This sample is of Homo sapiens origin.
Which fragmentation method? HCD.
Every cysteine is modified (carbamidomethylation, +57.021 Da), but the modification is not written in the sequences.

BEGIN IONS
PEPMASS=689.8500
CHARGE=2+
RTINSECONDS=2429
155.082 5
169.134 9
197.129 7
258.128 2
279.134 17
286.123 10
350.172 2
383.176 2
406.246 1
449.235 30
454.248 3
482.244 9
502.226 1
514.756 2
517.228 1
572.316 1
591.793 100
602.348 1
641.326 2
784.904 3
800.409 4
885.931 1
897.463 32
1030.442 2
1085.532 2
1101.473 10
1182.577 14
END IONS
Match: PVPGMPPMTQAPR (99%)
PTMs: none | Chemical formula: C60H99N17O16S2 | Monoisotopic mass: 1377.6897 Da | Precursor mass error: -3.1 ppm | Bonds covered: 7 of 12 | Protein match: U1 small nuclear ribonucleoprotein A (SNRPA, P09012) | Species: Homo sapiens | Neutral mass: 1377.685 Da
Matched peaks: 155.08 -> internal PG, 169.13 -> a2, 197.13 -> b2, 286.12 -> internal PGM, 383.18 -> internal PGMP, 449.24 -> y8++, 454.25 -> a5, 482.24 -> b5, 514.76 -> y9++, 572.32 -> y5, 591.79 -> y11++, 641.33 -> y12++, 800.41 -> y7, 897.46 -> y8, 1085.53 -> y10, 1182.58 -> y11